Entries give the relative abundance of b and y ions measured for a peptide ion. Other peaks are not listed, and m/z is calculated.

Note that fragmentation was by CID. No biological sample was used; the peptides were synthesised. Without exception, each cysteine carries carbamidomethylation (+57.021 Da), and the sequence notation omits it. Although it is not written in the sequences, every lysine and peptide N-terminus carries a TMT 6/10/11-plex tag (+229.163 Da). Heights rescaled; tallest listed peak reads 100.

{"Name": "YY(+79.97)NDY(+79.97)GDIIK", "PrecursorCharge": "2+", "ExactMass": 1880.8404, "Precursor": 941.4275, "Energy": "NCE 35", "ions": [[376.276,73,"y1"],[393.234,13,"b1"],[489.360,34,"y2"],[602.444,100,"y3"],[636.263,22,"b2"],[717.471,9,"y4"],[750.306,23,"b3"],[774.492,15,"y5"],[865.333,98,"b4"],[1017.522,67,"y6"],[1108.363,12,"b5"],[1132.549,15,"y7"],[1165.384,8,"b6"],[1246.592,18,"y8"],[1280.411,90,"b7"],[1393.495,23,"b8"],[1489.621,18,"y9"],[1506.579,59,"b9"]]}

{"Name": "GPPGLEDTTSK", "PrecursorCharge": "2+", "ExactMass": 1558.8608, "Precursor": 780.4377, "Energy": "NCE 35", "ions": [[287.192,10,"b1"],[376.276,8,"y1"],[384.244,4,"b2"],[463.308,9,"y2"],[538.319,5,"b4"],[564.355,8,"y3"],[588.819,7,"y9++"],[637.346,100,"y10++"],[651.403,12,"b5"],[665.403,66,"y4"],[895.472,59,"b7"],[909.473,10,"y6"],[996.520,3,"b8"],[1022.557,4,"y7"],[1079.578,9,"y8"],[1097.568,4,"b9"],[1176.631,11,"y9"],[1184.600,4,"b10"],[1273.684,19,"y10"]]}

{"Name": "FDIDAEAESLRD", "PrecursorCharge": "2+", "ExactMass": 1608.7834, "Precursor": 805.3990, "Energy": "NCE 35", "ions": [[290.146,3,"y2"],[377.239,9,"b1"],[403.230,2,"y3"],[445.714,2,"y8++"],[490.262,22,"y4"],[492.266,56,"b2"],[503.228,1,"y9++"],[559.770,2,"y10++"],[605.350,14,"b3"],[617.283,4,"y11++"],[619.305,6,"y5"],[690.342,48,"y6"],[720.377,100,"b4"],[738.880,96,"b11++"],[819.384,5,"y7"],[890.421,95,"y8"],[920.456,40,"b6"],[991.493,14,"b7"],[1005.448,17,"y9"],[1118.532,48,"y10"],[1120.536,27,"b8"],[1207.568,6,"b9"],[1233.559,15,"y11"],[1320.652,5,"b10"]]}

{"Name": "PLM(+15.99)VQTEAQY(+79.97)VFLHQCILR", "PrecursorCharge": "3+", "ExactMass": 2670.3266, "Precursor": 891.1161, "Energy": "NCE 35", "ions": [[288.203,6,"y2"],[327.223,2,"b1"],[345.192,2,"y5++"],[401.287,5,"y3"],[413.721,18,"y6++"],[440.307,9,"b2"],[470.263,11,"y7++"],[543.797,11,"y8++"],[561.318,26,"y4"],[587.342,16,"b3"],[593.332,12,"y9++"],[686.411,19,"b4"],[689.376,50,"y5"],[714.846,16,"y10++"],[778.876,12,"y11++"],[814.469,71,"b5"],[826.435,100,"y6"],[878.916,52,"y13++"],[915.517,12,"b6"],[929.440,13,"y14++"],[939.519,41,"y7"],[991.986,11,"b14++"],[993.469,7,"y15++"],[1043.003,9,"y16++"],[1044.560,35,"b7"],[1056.015,29,"b15++"],[1086.588,71,"y8"],[1115.597,36,"b8"],[1116.521,21,"y17++"],[1136.031,11,"b16++"],[1173.063,4,"y18++"],[1185.656,20,"y9"],[1192.573,21,"b17++"],[1243.655,14,"b9"],[1249.115,39,"b18++"],[1428.686,10,"y10"],[1486.685,4,"b10"],[1556.744,3,"y11"],[1585.753,3,"b11"],[1627.781,3,"y12"],[1732.822,2,"b12"],[1845.906,7,"b13"]]}

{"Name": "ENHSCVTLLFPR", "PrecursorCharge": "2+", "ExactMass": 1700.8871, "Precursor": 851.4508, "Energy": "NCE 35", "ions": [[272.172,13,"y2"],[359.213,35,"b1"],[419.240,22,"y3"],[473.256,42,"b2"],[478.727,22,"b6++"],[503.281,1,"y8++"],[529.250,27,"b7++"],[532.324,23,"y4"],[546.797,4,"y9++"],[585.792,35,"b8++"],[610.315,40,"b3"],[615.327,1,"y10++"],[642.334,23,"b9++"],[645.408,27,"y5"],[672.348,28,"y11++"],[697.347,23,"b4"],[715.869,19,"b10++"],[746.456,42,"y6"],[764.395,26,"b11++"],[845.524,5,"y7"],[857.377,12,"b5"],[956.446,29,"b6"],[1005.555,46,"y8"],[1057.493,17,"b7"],[1092.587,100,"y9"],[1170.578,42,"b8"],[1229.646,65,"y10"],[1283.661,73,"b9"],[1343.689,72,"y11"],[1430.730,37,"b10"],[1527.783,15,"b11"]]}

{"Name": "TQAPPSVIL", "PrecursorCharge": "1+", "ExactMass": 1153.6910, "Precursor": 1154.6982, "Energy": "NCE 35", "ions": [[331.218,1,"b1"],[431.286,3,"y4"],[459.276,24,"b2"],[528.339,1,"y5"],[530.314,62,"b3"],[625.392,74,"y6"],[627.366,8,"b4"],[696.429,4,"y7"],[811.451,21,"b6"],[824.488,1,"y8"],[910.520,81,"b7"],[1023.604,100,"b8"]]}

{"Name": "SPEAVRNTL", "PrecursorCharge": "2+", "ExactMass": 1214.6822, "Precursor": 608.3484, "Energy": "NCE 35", "ions": [[233.150,2,"y2"],[317.202,46,"b1"],[414.255,2,"b2"],[435.256,45,"b6++"],[450.251,3,"y8++"],[492.277,22,"b7++"],[503.294,7,"y4"],[542.801,18,"b8++"],[543.298,64,"b3"],[602.362,3,"y5"],[614.335,23,"b4"],[673.399,45,"y6"],[713.403,37,"b5"],[802.442,3,"y7"],[869.504,1,"b6"],[899.495,100,"y8"]]}